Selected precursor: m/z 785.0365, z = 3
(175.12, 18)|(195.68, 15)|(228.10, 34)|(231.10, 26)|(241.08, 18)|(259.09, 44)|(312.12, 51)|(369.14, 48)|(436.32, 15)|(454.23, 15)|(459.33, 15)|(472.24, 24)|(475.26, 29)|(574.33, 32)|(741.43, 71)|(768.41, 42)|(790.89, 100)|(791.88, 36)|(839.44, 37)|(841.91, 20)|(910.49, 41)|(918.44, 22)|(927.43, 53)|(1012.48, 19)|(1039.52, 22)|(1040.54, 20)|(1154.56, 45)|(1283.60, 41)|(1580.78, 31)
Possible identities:
* EEAGIGDTPSLEDEAAGHVTQAR, high
Modifications: none | Measured neutral mass: 2352.088 Da | Cleavage: one end was not made by the enzyme
Ion assignments:
y1	175.12
a2	231.10
b2-H2O	241.08
b2	259.09
b3-H2O	312.12
b4-H2O	369.14
y4	475.26
y5	574.33
y7	768.41
y15^2+	790.89
y8	839.44
y9	910.49
y18-H2O^2+	918.44
y18^2+	927.43
y20^2+	1012.48
y10	1039.52
y11	1154.56
y12	1283.60
y15	1580.78

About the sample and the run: The sample was taken from Homo sapiens. Experimental condition: treatment: SAPK4 (MAPK13) kinase. The protease used was trypsin. Peptides were fragmented with HCD and the spectra were recorded on Orbitrap Exploris 480.